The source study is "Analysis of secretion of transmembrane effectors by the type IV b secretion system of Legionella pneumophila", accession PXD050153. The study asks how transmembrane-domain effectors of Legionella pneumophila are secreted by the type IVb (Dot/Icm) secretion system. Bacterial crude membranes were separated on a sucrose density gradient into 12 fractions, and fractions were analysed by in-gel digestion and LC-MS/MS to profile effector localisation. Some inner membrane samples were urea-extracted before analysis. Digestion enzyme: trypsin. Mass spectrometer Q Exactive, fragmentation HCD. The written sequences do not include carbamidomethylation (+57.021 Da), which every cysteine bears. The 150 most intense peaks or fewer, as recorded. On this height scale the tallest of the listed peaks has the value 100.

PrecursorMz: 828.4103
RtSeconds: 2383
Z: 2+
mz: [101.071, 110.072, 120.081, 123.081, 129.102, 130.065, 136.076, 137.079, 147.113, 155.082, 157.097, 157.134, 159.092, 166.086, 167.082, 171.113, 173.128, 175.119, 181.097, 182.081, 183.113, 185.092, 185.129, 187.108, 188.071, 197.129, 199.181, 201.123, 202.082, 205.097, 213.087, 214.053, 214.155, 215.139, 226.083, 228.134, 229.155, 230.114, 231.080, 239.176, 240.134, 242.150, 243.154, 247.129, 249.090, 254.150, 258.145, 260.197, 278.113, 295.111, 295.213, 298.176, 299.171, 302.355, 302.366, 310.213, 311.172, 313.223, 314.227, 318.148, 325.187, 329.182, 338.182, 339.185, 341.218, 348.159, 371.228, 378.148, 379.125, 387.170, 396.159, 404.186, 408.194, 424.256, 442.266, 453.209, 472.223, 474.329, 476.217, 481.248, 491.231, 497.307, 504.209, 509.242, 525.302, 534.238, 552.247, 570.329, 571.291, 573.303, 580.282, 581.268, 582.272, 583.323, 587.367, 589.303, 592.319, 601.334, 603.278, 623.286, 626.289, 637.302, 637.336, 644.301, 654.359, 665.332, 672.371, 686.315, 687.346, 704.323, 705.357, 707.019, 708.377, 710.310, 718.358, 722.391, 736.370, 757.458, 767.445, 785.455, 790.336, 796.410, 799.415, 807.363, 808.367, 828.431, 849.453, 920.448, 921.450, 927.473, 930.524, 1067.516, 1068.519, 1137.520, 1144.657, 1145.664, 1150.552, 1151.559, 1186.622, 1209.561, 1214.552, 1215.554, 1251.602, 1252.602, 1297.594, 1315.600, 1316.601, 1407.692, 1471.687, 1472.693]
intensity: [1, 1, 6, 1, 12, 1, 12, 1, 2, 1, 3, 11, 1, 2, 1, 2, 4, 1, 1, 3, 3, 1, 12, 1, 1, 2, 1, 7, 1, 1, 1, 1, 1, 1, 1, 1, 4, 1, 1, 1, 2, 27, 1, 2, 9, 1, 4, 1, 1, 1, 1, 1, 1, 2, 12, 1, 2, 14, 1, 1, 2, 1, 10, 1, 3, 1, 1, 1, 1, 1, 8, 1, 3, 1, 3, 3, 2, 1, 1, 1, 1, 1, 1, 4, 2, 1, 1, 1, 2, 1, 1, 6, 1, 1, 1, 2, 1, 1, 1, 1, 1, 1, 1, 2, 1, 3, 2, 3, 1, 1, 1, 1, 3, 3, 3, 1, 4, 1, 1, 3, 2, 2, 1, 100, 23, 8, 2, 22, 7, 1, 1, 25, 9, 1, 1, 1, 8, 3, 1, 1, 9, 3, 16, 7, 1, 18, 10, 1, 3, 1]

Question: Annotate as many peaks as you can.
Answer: Q immonium (101.07); F immonium (120.08); int. GV-CO (129.10); Y immonium (136.08); Y immonium 13C (137.08); int. GV (157.10); a2 (157.13); int. LG (171.11); int. VT-CO (173.13); y1 (182.08); int. VT-H2O (183.11); b2 (185.13); int. VT (201.12); a3 (214.16); int. TM[+15.9949]-H2O (231.08); int. GVT-H2O (240.13); b3 (242.15); b3 13C (243.15); int. TM[+15.9949] (249.09); int. GVT (258.15); int. M[+15.9949]F (295.11); a4 (313.22); a4 13C (314.23); y2 (338.18); y2 13C (339.19); b4 (341.22); int. VTM[+15.9949] (348.16); int. LGVT (371.23); int. TM[+15.9949]F-H2O (378.15); int. TM[+15.9949]F (396.16); int. M[+15.9949]FL (408.19); b5-H2O (424.26); b5 (442.27); y3 (453.21); int. TM[+15.9949]FL (509.24); b6-CH4SO (525.30); b6-H2O (571.29); y4 (581.27); y4 13C (582.27); b6 (589.30); int. PEQDR (626.29); b7-CH4SO (672.37); a7 (708.38); y5 (710.31); b7-H2O (718.36); b7 (736.37); b8-CH4SO (785.46); y6-NH3 (790.34); prec-CH4SO++ (796.41); y6 (807.36); y6 13C (808.37); b8 (849.45); y7 (920.45); y7 13C (921.45); y8 (1067.52); y8 13C (1068.52); y9-CH4SO (1150.55); y9-CH4SO 13C (1151.56); y9 (1214.55); y9 13C (1215.55); y10-CH4SO (1251.60); y10-CH4SO 13C (1252.60); y10-H2O (1297.59); y10 (1315.60); y10 13C (1316.60); y12-CH4SO (1407.69); y12 (1471.69); y12 13C (1472.69)

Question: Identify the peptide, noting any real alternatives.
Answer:
1. ALGVTM[+15.9949]FLPEQDRY (prob. 0.99)

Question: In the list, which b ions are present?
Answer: b2, b3, b4, b5, b6, b7 and b8.

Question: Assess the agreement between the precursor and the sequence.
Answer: m/z (calc) = 828.4085; error = +2.1 ppm.